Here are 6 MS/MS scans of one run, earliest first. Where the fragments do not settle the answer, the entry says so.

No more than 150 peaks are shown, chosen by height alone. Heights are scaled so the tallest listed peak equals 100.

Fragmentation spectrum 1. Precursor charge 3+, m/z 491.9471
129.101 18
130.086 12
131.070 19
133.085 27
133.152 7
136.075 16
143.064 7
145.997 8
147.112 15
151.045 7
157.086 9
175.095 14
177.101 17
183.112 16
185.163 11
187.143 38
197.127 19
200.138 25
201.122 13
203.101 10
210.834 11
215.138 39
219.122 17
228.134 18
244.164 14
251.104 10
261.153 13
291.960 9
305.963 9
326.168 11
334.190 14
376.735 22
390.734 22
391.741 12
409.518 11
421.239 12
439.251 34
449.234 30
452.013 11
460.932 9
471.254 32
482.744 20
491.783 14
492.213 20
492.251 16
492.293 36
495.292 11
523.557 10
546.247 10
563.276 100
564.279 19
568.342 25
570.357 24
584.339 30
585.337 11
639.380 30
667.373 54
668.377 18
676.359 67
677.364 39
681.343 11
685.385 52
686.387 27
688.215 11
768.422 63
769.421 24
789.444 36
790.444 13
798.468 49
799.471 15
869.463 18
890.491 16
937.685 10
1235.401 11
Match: [+57.0215]-KGDILTLLNSTNK - tentative; KGD[+57.0215]ILTLLNSTNK - doubtful; K[+57.0215]GDILTLLNSTNK - doubtful
The peaks do not settle the modification site.
Fragment annotation (top candidate):
y1-H2O: 129.10
y1-NH3: 130.09
y1: 147.11
internal LT-CO: 187.14
internal LT-H2O: 197.13
internal LN-CO: 200.14
internal LT: 215.14
internal LN: 228.13
y2: 261.15
b6-H2O²⁺: 334.19
b7-H2O²⁺: 390.73
y4: 449.23
b4: 471.25
y5-NH3: 546.25
y5: 563.28
y5 iso1: 564.28
b5: 584.34
b5 iso1: 585.34
b6-H2O: 667.37
b6-H2O iso1: 668.38
y6: 676.36
y6 iso1: 677.36
b6: 685.39
b6 iso1: 686.39
y7: 789.44
y7 iso1: 790.44
b7: 798.47
b7 iso1: 799.47
y8: 890.49

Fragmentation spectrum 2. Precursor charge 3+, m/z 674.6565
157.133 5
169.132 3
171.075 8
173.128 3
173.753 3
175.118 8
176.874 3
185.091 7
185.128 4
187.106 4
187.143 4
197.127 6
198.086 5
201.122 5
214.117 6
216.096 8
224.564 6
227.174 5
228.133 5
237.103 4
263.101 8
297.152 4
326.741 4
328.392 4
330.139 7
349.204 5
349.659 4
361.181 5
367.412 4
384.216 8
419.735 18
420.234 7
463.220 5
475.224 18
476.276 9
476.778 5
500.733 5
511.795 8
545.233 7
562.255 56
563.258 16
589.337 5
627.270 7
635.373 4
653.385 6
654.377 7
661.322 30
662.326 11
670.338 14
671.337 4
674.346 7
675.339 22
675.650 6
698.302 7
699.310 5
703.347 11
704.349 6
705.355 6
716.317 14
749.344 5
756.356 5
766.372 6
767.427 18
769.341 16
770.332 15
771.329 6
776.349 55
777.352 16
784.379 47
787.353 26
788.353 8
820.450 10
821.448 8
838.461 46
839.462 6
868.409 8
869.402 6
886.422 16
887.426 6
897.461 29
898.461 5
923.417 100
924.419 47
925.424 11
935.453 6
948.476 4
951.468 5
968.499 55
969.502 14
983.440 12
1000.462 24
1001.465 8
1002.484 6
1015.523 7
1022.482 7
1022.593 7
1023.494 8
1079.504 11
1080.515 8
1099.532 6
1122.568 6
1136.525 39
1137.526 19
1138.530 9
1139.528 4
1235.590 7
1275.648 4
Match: [+57.0215]-GTGGVDTAAVGGVFDVSNADR - doubtful
Fragment annotation:
y1: 175.12
internal VS: 187.11
b2-H2O: 198.09
internal GGV: 214.12
b2: 216.10
internal AVG: 228.13
internal FD: 263.10
b4: 330.14
y3: 361.18
y4: 475.22
y5-NH3: 545.23
y5: 562.26
y5 iso1: 563.26
b7-H2O: 627.27
y6: 661.32
y6 iso1: 662.33
b8-H2O: 698.30
b8-H2O iso1: 699.31
b8: 716.32
b9-H2O: 769.34
y7: 776.35
y7 iso1: 777.35
b9: 787.35
b9 iso1: 788.35
b10-H2O: 868.41
b10: 886.42
b10 iso1: 887.43
y8: 923.42
y8 iso1: 924.42
y8 iso2: 925.42
b12: 1000.46
b12 iso1: 1001.47
y9: 1022.48
y9 iso1: 1023.49
y10: 1079.50
y10 iso1: 1080.52
b13: 1099.53
y11: 1136.53
y11 iso1: 1137.53
y11 iso2: 1138.53
y11 iso3: 1139.53
y12: 1235.59

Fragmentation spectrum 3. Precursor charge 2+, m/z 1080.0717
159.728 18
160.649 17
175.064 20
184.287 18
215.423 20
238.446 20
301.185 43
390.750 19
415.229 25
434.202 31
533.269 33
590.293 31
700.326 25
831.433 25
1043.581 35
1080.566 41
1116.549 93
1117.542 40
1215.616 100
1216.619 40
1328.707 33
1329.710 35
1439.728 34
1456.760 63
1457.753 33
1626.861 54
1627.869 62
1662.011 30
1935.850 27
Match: unassigned

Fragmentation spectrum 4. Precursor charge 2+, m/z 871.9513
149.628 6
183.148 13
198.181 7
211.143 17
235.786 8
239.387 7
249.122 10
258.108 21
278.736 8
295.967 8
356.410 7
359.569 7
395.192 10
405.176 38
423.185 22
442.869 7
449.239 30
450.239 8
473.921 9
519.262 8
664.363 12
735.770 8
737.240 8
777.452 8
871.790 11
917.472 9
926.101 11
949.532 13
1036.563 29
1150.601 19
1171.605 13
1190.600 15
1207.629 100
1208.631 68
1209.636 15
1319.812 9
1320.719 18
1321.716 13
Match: SSTFIGNSTAIQELFK - fairly confident
Explained intensity: 71% | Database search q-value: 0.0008 | Termini: one end was not made by the enzyme | Order not fixed by the main ion series: S1-F4, T9-A10, Q12-K16
Fragment annotation:
internal TF: 249.12
b3-H2O: 258.11
a4: 395.19
b4-H2O: 405.18
b4: 423.19
internal STFI: 449.24
internal STFI iso1: 450.24
y5: 664.36
y6: 777.45
y8: 949.53
y9: 1036.56
y10: 1150.60
y11-NH3: 1190.60
y11: 1207.63
y11 iso1: 1208.63
y11 iso2: 1209.64
y12: 1320.72
y12 iso1: 1321.72

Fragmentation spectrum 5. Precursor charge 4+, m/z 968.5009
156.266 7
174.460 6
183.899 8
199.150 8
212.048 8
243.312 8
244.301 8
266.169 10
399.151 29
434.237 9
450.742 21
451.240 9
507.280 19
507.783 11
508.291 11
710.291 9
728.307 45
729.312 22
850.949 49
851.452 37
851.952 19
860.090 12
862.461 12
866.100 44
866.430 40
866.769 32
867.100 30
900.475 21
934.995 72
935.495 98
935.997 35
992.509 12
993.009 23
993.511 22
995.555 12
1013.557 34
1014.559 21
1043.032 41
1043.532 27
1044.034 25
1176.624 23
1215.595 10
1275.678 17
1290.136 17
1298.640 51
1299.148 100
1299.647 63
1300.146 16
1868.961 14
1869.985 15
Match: K[+27.9949]GSITSVQAIYVPADDLTDPAPATTFAHLDATTVLSR - doubtful
Fragment annotation:
internal PADD: 399.15
b9²⁺: 450.74
b9²⁺ iso1: 451.24
b10²⁺: 507.28
b10²⁺ iso1: 507.78
y16²⁺: 850.95
y16²⁺ iso1: 851.45
y16²⁺ iso2: 851.95
y8: 862.46
y25³⁺: 866.10
y25³⁺ iso1: 866.43
y25³⁺ iso2: 866.77
y25³⁺ iso3: 867.10
b9: 900.48
y18²⁺: 935.00
y18²⁺ iso1: 935.50
y18²⁺ iso2: 936.00
y19²⁺: 992.51
y19²⁺ iso1: 993.01
y19²⁺ iso2: 993.51
b10-H2O: 995.56
b10: 1013.56
b10 iso1: 1014.56
y20²⁺: 1043.03
y20²⁺ iso1: 1043.53
y20²⁺ iso2: 1044.03
b11: 1176.62
b12: 1275.68
y25-NH3²⁺: 1290.14
y25²⁺: 1298.64
y25²⁺ iso1: 1299.15
y25²⁺ iso2: 1299.65
y25²⁺ iso3: 1300.15

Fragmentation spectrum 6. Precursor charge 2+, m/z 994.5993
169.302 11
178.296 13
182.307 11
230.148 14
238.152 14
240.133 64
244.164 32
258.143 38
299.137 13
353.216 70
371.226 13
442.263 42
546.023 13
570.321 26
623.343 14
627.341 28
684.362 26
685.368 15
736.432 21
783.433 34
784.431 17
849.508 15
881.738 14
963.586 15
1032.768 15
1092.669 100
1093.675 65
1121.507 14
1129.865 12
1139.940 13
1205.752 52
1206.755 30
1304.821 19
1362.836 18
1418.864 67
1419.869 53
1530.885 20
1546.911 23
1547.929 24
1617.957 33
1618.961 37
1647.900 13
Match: [+57.0215]-VTIAQGGVLPNIQAVLLPK - leaning
Fragment annotation:
a2: 230.15
b2-H2O: 240.13
y2: 244.16
b2: 258.14
b3-H2O: 353.22
b3: 371.23
b4: 442.26
b5: 570.32
internal PNIQAV: 623.34
b6: 627.34
b7: 684.36
b7 iso1: 685.37
b8: 783.43
b8 iso1: 784.43
y10: 1092.67
y10 iso1: 1093.68
y11: 1205.75
y11 iso1: 1206.76
y12: 1304.82
y14: 1418.86
y14 iso1: 1419.87
y15: 1546.91
y16: 1617.96
y16 iso1: 1618.96

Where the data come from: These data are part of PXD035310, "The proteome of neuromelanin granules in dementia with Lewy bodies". Organism of origin: Homo sapiens. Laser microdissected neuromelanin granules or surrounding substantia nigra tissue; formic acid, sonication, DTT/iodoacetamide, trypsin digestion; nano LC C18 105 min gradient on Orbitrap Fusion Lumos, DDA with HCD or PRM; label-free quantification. The enzyme used for digestion was trypsin. Setup: Orbitrap Fusion Lumos, HCD.